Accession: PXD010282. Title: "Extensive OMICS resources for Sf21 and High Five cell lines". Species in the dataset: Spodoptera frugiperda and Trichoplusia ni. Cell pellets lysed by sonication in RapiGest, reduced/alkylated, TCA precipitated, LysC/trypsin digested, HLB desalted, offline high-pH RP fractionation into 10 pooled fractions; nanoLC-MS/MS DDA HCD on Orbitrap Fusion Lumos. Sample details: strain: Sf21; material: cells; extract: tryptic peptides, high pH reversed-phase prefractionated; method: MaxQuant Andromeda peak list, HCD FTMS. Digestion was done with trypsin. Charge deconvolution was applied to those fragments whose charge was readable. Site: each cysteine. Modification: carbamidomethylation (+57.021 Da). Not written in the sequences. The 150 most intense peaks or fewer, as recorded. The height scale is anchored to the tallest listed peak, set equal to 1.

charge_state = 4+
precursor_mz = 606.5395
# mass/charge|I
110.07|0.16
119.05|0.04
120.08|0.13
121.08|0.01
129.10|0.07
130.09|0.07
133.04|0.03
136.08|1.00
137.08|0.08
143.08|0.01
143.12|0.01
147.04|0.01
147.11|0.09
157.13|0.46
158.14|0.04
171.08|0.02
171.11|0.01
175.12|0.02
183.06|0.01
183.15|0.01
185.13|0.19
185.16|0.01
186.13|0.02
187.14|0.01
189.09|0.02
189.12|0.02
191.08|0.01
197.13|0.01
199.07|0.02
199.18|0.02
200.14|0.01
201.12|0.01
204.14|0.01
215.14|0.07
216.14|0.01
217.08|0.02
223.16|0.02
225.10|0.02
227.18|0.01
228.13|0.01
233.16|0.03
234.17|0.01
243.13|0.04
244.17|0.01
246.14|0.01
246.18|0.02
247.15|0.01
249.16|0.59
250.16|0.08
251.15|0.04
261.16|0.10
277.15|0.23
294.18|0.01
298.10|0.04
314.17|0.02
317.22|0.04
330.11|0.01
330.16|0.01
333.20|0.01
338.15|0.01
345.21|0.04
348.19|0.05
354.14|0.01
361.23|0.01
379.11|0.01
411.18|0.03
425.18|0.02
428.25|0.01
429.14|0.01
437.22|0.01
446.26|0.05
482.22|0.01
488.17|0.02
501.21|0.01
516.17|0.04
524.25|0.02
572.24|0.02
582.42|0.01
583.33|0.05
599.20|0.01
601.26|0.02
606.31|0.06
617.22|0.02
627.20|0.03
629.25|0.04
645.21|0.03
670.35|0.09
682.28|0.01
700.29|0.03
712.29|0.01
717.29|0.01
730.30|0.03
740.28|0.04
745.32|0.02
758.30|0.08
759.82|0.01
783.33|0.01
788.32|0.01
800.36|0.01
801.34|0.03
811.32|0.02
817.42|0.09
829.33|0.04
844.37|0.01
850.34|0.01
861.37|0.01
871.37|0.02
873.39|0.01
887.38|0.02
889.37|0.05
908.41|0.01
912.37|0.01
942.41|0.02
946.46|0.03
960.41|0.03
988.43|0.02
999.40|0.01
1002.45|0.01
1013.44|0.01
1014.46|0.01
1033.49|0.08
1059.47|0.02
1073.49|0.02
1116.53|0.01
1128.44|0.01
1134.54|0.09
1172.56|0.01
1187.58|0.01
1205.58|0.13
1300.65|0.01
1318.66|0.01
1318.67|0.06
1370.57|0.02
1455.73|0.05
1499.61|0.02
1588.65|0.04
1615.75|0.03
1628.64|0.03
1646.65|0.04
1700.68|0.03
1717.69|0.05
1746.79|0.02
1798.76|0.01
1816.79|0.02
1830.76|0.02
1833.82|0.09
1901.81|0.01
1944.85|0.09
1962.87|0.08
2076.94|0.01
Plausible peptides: {"YLALESMCHLATSEFSHEAVK": "very high, 99%"}
Modified residues: only the fixed ones | Precursor error: -0.3 ppm | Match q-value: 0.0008 | Neutral mass: 2422.129 Da
Matched peaks: 110.07 is H immonium, 120.08 is F immonium, 121.08 is F immonium M+1, 129.10 is y1-H2O, 130.09 is y1-NH3, 133.04 is C(cam) immonium, 136.08 is Y immonium, 137.08 is Y immonium M+1, 143.12 is internal AV-CO, 147.11 is y1, 157.13 is internal LA-CO, 158.14 is internal LA-CO M+1, 171.08 is internal TS-H2O, 171.11 is internal AV, 185.13 is internal LA, 186.13 is internal LA M+1, 189.09 is internal TS, 199.07 is internal ES-H2O, 215.14 is internal LE-CO, 216.14 is internal LE-CO M+1, 217.08 is internal ES, 223.16 is internal HL-CO, 225.10 is internal SH, 243.13 is internal LE, 246.18 is y2, 249.16 is a2, 250.16 is a2 M+1, 251.15 is internal HL, 277.15 is b2, 298.10 is internal CH, 314.17 is internal ALE, 317.22 is y3, 330.16 is internal LES, 338.15 is internal HEA, 348.19 is b3, 354.14 is internal SHE, 379.11 is internal SMC, 411.18 is internal CHL, 425.18 is internal SHEA, 428.25 is y4-H2O, 429.14 is internal MCH, 437.22 is internal HEAV, 446.26 is y4, 482.22 is internal CHLA, 501.21 is internal EFSH, 516.17 is internal SMCH, 583.33 is y5, 670.35 is y6, 817.42 is y7, 908.41 is y16-H2O++, 946.46 is y8, 1033.49 is y9, 1116.53 is y10-H2O, 1134.54 is y10, 1205.58 is y11, 1300.65 is y12-H2O, 1318.67 is y12, 1455.73 is y13, 1615.75 is y14, 1746.79 is y15, 1816.79 is y16-NH3, 1833.82 is y16, 1944.85 is y17-H2O, 1962.87 is y17